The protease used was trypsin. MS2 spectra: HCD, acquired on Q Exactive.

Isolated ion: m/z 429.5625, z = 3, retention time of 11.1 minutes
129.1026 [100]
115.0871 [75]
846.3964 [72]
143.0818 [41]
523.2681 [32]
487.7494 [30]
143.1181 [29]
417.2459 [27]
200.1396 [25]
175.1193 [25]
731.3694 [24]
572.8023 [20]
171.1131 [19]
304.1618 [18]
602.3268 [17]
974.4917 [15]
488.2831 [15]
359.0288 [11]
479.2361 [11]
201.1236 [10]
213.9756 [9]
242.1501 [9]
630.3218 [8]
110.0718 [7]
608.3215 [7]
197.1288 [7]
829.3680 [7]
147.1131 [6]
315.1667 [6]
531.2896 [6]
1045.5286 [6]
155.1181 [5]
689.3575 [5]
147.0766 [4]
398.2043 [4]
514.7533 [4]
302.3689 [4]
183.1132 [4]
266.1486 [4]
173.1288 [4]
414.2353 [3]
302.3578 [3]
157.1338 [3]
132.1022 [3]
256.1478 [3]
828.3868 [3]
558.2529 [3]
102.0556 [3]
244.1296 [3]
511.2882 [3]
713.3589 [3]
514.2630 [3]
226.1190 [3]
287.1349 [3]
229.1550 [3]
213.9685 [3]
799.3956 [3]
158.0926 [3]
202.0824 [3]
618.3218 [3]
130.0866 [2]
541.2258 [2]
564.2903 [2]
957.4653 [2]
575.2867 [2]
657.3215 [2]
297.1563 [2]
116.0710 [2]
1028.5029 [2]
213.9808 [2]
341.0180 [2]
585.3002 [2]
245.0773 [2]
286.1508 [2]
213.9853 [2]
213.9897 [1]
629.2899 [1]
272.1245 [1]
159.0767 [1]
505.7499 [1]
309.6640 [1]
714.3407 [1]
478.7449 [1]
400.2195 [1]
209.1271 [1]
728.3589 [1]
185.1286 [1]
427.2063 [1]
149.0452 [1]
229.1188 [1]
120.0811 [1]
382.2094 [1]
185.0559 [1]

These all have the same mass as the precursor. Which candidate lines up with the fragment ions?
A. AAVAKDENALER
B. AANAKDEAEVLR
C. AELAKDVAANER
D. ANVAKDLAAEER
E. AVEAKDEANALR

Answer: A (AAVAKDENALER). Per candidate, the matched b and y ions number 17 for A, 5 for B, 3 for C, 4 for D and 3 for E.

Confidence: secure
Matched peaks: 102.0556 -> imm. E | 115.0871 -> a_2 | 143.0818 -> b_2 | 143.1181 -> int AV-28 | 157.1338 -> int AL-28 | 158.0926 -> y_1-17 | 171.1131 -> int AV | 175.1193 -> y_1 | 185.1286 -> int AL | 200.1396 -> int AK | 209.1271 -> y_3^2 | 242.1501 -> b_3 | 244.1296 -> int KD | 245.0773 -> int DE | 286.1508 -> y_2-18 | 287.1349 -> y_2-17 | 304.1618 -> y_2 | 315.1667 -> int AKD | 400.2195 -> y_3-17 | 414.2353 -> int VAKD | 417.2459 -> y_3 | 427.2063 -> b_9-17^2 | 478.7449 -> y_8-18^2 | 479.2361 -> y_8-17^2 | 487.7494 -> y_8^2 | 488.2831 -> y_4 | 514.2630 -> y_9-18^2 | 514.7533 -> y_9-17^2 | 523.2681 -> y_9^2 | 564.2903 -> y_10-17^2 | 572.8023 -> y_10^2 | 585.3002 -> y_5-17 | 602.3268 -> y_5 | 608.3215 -> y_11^2 | 713.3589 -> y_6-18 | 714.3407 -> y_6-17 | 731.3694 -> y_6 | 799.3956 -> b_8 | 828.3868 -> y_7-18 | 829.3680 -> y_7-17 | 846.3964 -> y_7 | 957.4653 -> y_8-17 | 974.4917 -> y_8 | 1028.5029 -> y_9-17 | 1045.5286 -> y_9